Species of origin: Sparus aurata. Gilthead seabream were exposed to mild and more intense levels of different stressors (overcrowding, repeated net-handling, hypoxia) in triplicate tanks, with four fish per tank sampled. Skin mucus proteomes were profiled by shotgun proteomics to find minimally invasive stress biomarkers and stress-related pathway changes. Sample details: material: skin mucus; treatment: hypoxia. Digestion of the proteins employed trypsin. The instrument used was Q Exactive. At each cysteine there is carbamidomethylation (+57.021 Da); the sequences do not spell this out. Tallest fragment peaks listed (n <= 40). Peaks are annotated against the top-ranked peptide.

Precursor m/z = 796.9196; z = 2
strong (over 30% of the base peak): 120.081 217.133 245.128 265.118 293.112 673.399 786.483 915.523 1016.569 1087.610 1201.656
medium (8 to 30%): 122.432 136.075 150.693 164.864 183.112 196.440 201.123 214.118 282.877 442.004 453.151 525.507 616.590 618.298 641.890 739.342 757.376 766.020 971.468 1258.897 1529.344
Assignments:
mz,ion
136.075,imm. Y
183.112,int LS-18
201.123,int LS
214.118,int VN
265.118,a2
293.112,b2
673.399,y6
786.483,y7
915.523,y8
1016.569,y9
1087.610,y10
1201.656,y11
Putative IDs:
#1 EYVNATELSLLNAR, probability 99%
Modified residues: none; Elemental formula: C69H113N19O24; Theoretical neutral mass: 1591.8206 Da; Precursor mass error: +2.5 ppm; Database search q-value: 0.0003; Protein match: Zinc finger protein 185 with LIM domain (znf185, A0A671VRK1); Location: 1032-1045; Protein's organism: Sparus aurata; Precursor neutral mass: 1591.825 Da